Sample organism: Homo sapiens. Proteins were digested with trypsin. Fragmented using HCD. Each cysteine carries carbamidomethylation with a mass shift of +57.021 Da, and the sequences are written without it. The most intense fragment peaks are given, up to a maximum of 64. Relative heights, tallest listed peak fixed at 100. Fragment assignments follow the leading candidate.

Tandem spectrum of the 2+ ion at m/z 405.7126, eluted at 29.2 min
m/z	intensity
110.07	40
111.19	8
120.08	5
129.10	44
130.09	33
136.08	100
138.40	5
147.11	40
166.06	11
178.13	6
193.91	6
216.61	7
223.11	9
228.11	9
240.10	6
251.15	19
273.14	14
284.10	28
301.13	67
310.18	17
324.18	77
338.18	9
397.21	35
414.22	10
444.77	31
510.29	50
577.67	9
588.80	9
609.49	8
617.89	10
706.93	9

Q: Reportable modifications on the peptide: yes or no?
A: No.

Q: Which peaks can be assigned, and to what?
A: 110.07 H immonium; 129.10 y1-H2O+; 130.09 y1-NH3+; 136.08 Y immonium; 147.11 y1+; 251.15 internal HL; 273.14 a2+; 301.13 b2+; 310.18 y2+; 324.18 y5++; 338.18 internal HLS; 397.21 y3+; 414.22 b3+; 510.29 y4+

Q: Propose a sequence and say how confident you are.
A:
1. YHLSYK (confident, 99%)

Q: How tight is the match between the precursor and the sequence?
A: The calculated m/z comes out at 405.7109, for an error of +4.3 ppm.